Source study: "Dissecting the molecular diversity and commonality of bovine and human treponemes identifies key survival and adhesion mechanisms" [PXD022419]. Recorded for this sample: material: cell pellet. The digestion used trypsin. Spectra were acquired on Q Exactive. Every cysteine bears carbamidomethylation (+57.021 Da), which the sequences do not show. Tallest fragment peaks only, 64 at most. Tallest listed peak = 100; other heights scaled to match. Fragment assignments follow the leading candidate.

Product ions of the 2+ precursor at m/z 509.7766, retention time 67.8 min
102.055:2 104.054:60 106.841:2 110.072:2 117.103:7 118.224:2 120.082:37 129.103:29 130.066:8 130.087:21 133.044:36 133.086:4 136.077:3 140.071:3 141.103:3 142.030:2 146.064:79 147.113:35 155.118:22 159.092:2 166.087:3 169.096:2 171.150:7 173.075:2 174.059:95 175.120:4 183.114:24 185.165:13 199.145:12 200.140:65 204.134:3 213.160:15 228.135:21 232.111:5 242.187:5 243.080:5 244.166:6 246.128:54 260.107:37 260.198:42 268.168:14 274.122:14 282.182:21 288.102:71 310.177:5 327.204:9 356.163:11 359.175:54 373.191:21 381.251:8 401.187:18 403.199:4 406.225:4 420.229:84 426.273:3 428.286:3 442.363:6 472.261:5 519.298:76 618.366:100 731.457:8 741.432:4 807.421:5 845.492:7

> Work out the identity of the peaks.
mz,ion
147.113,y1 +K
260.198,y2 +I
420.229,y3 +C
519.298,y4 +V
618.366,y5 +V
731.457,y6 +I
845.492,y7 +N
174.059,b1 +[+42.0106]-M
288.102,b2 +N
401.187,b3 +I
129.103,y1-H2O
130.087,y1-NH3
242.187,y2-H2O
403.199,y3-NH3
146.064,a1
260.107,a2
373.191,a3
171.150,VV-CO internal
185.165,IV-CO internal
199.145,VV internal
200.140,NI-CO internal
213.160,IV internal
228.135,NI internal
246.128,CI-CO internal
274.122,CI internal
327.204,NIV internal
359.175,VVC internal
426.273,NIVV internal
472.261,IVVC internal
104.054,imm. M
133.044,imm. C(cam)

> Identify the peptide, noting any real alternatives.
[+42.0106]-MNIVVCIK (confidence 0.99)